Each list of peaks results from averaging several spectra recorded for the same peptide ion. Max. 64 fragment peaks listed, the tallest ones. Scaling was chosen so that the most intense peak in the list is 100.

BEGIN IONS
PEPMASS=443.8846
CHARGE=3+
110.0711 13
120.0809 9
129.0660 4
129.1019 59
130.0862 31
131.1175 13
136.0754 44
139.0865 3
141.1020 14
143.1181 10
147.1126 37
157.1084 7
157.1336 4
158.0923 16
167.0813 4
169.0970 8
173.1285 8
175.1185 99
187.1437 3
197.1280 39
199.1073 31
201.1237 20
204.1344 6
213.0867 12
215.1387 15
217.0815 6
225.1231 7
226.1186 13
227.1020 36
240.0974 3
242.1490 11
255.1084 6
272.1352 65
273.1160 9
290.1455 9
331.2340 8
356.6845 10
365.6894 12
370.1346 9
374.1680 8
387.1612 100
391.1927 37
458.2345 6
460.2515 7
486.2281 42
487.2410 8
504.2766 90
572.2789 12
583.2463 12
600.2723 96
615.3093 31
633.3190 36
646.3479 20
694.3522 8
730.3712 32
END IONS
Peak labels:
157.1084,y1-H2O
158.0923,y1-NH3
175.1185,y1
187.1437,internal-IT-CO
197.1280,internal-IT-H2O
199.1073,internal-PE-CO
215.1387,internal-IT
217.0815,internal-TD
227.1020,internal-PE
255.1084,b2-NH3
272.1352,b2
273.1160,y2-NH3
290.1455,y2
356.6845,y6-H2O^2+
365.6894,y6^2+
370.1346,b3-NH3
374.1680,y3-NH3
387.1612,b3
391.1927,y3
458.2345,a4
486.2281,b4
504.2766,y4
572.2789,a5
583.2463,b5-NH3
600.2723,b5
615.3093,y5-H2O
633.3190,y5
730.3712,y6
Call: RN(deam)DVNPEITDR
Match confidence: secure
PTMs: deamidation on N2; Chemical formula: C53H88N18O22; Intensity explained: 69%; Bonds covered: 9 of 10; Residues whose order the peaks leave open: R1-N2

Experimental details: In terms of species, the sample is from Escherichia coli. Fragmentation was done with HCD.